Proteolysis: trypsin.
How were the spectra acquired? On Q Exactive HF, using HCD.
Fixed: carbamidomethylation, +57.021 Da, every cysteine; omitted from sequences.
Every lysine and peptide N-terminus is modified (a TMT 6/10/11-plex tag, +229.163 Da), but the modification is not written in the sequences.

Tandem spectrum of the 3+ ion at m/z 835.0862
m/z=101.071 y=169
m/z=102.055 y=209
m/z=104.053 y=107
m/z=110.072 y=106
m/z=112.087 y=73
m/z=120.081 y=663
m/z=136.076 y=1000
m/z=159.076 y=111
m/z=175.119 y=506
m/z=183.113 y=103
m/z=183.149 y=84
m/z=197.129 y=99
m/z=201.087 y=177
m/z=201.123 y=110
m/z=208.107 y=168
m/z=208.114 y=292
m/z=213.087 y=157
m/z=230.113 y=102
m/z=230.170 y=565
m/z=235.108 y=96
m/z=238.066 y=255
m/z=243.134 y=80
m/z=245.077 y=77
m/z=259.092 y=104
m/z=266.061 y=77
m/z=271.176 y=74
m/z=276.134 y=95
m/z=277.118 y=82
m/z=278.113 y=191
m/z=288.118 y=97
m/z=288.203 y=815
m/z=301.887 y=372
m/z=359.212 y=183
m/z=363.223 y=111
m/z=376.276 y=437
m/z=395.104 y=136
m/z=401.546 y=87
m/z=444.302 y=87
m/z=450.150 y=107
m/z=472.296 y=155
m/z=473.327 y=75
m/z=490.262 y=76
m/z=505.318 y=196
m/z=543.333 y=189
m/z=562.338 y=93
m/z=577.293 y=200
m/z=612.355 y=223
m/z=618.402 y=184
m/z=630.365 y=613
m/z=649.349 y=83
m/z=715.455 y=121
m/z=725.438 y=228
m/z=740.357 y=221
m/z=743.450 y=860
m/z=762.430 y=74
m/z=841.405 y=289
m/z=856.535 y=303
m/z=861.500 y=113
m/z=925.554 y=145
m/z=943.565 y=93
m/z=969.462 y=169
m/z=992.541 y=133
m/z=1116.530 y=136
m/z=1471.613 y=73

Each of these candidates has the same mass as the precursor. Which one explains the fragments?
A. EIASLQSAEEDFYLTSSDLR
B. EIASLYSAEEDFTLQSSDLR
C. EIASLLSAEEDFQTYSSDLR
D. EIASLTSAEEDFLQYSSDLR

Candidate C. Count the b and y ions that match: 9 for A, 9 for B, 15 for C and 10 for D.

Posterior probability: 99%
Identified fragments: {"y1": 175.119, "y2": 288.203, "y4": 490.262, "y5": 577.293, "y6": 740.357, "y7": 841.405, "y8": 969.462, "y9": 1116.530, "b1": 359.212, "b2": 472.296, "b3": 543.333, "b4": 630.365, "b5": 743.450, "b6": 856.535, "b7": 943.565, "y2-17": 271.176, "b4-18": 612.355, "b5-18": 725.438, "b7-18": 925.554, "a2": 444.302, "a5": 715.455, "AS internal": 159.076, "SL-18 internal": 183.113, "AE internal": 201.087, "SL internal": 201.123, "QT internal": 230.113, "ED internal": 245.077, "EE internal": 259.092, "FQ internal": 276.134, "SAE internal": 288.118, "imm Q": 101.071, "imm E": 102.055, "imm R-17": 112.087, "imm F": 120.081, "imm Y": 136.076, "tag ion": 230.170}